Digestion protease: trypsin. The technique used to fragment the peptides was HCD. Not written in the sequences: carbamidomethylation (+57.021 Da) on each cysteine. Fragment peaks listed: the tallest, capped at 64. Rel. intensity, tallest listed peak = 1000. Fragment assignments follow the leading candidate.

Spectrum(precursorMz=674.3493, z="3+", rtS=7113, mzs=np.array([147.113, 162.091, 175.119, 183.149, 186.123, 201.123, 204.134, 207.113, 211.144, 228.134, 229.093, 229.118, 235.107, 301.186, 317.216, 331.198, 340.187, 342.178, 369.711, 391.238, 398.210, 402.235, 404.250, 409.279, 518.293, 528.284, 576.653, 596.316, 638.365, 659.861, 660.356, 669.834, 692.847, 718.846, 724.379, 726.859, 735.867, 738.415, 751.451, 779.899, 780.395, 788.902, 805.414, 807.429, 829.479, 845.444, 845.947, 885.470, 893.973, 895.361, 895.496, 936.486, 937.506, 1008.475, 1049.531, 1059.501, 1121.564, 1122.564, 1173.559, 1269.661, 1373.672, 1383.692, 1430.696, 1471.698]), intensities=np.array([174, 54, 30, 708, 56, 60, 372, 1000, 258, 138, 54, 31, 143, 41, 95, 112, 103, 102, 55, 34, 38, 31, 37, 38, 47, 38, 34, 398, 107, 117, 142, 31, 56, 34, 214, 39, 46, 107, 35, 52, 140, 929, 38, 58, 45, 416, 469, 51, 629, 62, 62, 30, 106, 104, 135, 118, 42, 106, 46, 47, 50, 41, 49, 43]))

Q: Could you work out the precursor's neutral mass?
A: A neutral mass of 2020.026 Da follows from (m/z − 1.00728) × 3.

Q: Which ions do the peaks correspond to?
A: 147.113 -> y1; 204.134 -> y2; 317.216 -> y3; 404.250 -> y4; 518.293 -> y5; 1049.531 -> y10; 659.861 -> y12++; 724.379 -> y13++; 788.902 -> y14++; 845.444 -> y15++; 893.973 -> y16++; 596.316 -> y16+++; 235.107 -> b2; 186.123 -> y2-H2O; 779.899 -> y14-H2O++; 780.395 -> y14-NH3++; 1269.661 -> b11-H2O; 207.113 -> a2; 183.149 -> PI-CO internal; 201.123 -> SL internal; 211.144 -> PI internal; 340.187 -> PIE internal; 738.415 -> PIEELR internal; 845.947 -> y15++ 13C

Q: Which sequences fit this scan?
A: SFPIEELRPFASENSLGK
Probability: 0.99
Probable second peptide in the scan: NNLLTPGPDTGISLQVAPSK (3+), giving 229.093 -> b2; 331.198 -> y3; 342.178 -> b3; 402.235 -> y4; 829.479 -> y8